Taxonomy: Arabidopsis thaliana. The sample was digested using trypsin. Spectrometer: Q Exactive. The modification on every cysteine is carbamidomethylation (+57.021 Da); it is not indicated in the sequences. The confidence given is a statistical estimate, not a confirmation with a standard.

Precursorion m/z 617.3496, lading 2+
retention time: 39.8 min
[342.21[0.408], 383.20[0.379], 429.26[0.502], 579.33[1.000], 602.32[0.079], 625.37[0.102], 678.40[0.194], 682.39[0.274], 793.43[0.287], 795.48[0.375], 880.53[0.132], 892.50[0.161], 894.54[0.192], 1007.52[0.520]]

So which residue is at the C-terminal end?
Histidine (H)

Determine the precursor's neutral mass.
Subtract 1.00728 from the m/z and multiply the result by 2: 1232.685 Da.

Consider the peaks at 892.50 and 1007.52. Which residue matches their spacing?
The two peaks differ by 115.02; this matches aspartate (D), residue mass 115.03.

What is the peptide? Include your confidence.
{"LIDVDVPVIGGH": "99%"}

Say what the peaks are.
y4 at 383.20; y6 at 579.33; y7 at 678.40; y8 at 793.43; y9 at 892.50; y10 at 1007.52; b3 at 342.21

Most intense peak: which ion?
Peak m/z 579.33 -> y6: the last 6 residues (PVIGGH), charge 1+.

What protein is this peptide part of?
Malate dehydrogenase, chloroplastic (At3g47520, Q9SN86), residues 247 to 258 (shared; other genes: 1).

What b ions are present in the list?
b3.

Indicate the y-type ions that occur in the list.
y4, y6, y7, y8, y9 and y10.